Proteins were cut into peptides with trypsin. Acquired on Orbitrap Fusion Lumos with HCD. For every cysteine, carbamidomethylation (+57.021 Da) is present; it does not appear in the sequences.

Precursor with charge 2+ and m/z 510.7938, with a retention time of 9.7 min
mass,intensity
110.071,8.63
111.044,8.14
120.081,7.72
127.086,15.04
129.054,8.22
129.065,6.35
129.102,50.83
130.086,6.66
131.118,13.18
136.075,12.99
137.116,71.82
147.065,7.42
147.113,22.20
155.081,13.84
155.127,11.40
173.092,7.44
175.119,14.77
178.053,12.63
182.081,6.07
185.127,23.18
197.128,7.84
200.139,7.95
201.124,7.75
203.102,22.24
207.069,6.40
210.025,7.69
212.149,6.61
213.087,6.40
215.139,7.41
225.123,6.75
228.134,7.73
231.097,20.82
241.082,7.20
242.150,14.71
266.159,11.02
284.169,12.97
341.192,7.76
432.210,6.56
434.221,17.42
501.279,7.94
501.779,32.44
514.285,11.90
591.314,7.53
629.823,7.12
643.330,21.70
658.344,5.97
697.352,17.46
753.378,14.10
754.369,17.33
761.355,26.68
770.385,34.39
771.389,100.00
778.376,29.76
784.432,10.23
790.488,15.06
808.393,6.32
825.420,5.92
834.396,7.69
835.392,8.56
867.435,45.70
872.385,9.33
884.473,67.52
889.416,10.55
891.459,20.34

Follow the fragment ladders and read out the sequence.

For the precursor at m/z 510.7938 in charge state 2+, the neutral mass is 1019.573 Da.

y series, read from the C-terminus, beginning at water plus a proton (19.018):
y1 185.127: +166.109 = R(+10.01)
y(n) 514.285: +329.158 = a stretch of undetermined residues
y(n) 643.330: +129.045 = E
y(n) 771.389: +128.059 = Q
y(n) 884.473: +113.084 = L/I
From the final y ion to the full peptide (MH+): 136.11 = K(+8.01)

Partial sequence: K[+8.0142]LQE[329.158]R[+10.0083]. Leu and Ile weigh the same, so both are written L.

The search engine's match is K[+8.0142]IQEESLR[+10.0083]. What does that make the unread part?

ESL accounts for the 329.158 gap (calc. 329.159).
Its calculated mass is 1019.573 Da, and the precursor gives 1019.573.

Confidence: 99%
Annotation: 185.13 is y1+ | 514.29 is y4+ | 643.33 is y5+ | 753.38 is y6-H2O+ | 754.37 is y6-NH3+ | 771.39 is y6+ | 884.47 is y7+